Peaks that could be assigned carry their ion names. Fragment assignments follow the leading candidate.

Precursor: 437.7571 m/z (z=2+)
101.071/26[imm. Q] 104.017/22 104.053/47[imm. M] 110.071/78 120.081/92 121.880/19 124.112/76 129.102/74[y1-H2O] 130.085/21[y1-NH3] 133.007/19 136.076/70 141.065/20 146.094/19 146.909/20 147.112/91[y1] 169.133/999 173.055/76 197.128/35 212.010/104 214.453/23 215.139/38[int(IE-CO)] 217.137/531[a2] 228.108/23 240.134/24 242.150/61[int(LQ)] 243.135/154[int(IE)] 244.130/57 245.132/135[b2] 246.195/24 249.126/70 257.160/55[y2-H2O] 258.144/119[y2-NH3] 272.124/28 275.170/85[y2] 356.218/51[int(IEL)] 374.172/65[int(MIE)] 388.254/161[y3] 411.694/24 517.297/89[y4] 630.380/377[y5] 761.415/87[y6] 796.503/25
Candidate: LMIELQK
Estimated confidence: secure
Elemental formula: C39H71N9O11S
Theoretical neutral mass: 873.4994 Da
Precursor error: +0.3 ppm
Intensity explained: 54%
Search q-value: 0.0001
Protein match: Carboxy-terminal processing protease CtpA (ctpA, O34666)
Location: 440-446
Observed mass: 873.500 Da
Order taken from the database: none

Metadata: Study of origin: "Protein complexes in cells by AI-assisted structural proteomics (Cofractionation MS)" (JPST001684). Sample origin: Bacillus subtilis subsp. subtilis str. 168. Sample details: strain: 168. The proteins were cleaved with trypsin. The instrument used was Q Exactive.